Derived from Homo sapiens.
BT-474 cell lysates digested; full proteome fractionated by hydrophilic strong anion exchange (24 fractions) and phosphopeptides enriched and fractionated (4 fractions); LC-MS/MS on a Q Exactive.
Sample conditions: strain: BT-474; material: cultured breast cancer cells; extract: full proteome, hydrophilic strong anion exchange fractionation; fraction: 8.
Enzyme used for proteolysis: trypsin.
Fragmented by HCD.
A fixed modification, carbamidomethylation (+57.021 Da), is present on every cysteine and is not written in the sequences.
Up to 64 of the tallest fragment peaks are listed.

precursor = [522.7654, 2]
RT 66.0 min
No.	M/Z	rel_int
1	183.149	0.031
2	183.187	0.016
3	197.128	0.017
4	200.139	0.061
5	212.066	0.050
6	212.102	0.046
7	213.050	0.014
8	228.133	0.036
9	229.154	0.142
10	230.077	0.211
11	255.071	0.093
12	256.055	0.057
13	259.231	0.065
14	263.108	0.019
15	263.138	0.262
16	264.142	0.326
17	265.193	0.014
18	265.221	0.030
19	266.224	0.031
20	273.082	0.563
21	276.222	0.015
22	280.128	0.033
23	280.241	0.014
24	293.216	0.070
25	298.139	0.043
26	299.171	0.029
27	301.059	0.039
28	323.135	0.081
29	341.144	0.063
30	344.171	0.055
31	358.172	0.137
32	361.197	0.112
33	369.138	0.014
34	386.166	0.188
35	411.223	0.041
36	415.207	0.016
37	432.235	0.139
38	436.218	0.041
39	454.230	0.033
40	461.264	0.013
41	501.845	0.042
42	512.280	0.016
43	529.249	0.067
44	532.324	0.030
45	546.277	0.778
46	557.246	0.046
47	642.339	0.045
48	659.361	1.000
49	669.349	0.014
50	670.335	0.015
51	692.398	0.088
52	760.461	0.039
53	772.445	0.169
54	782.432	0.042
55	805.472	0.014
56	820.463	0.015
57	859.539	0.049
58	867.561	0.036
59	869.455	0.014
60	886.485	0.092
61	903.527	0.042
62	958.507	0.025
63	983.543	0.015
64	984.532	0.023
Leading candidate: [+43.0058]-DNLLNAWR (secure, 99%)
Formula: C45H69N15O14
Calculated mass: 1043.5148 Da
Matched intensity: 61%
Order not shown by the fragments: W7-R8
Peak identities: NL-CO internal at 200.139, NL internal at 228.133, b2-H2O at 255.071, b2-NH3 at 256.055, b2 at 273.082, LNA internal at 299.171, y2-NH3 at 344.171, a3 at 358.172, y2 at 361.197, b3-NH3 at 369.138, b3 at 386.166, y3-NH3 at 415.207, y3 at 432.235, y4-NH3 at 529.249, y4 at 546.277, y5-NH3 at 642.339, y5 at 659.361, y6 at 772.445, y7-NH3 at 869.455, y7 at 886.485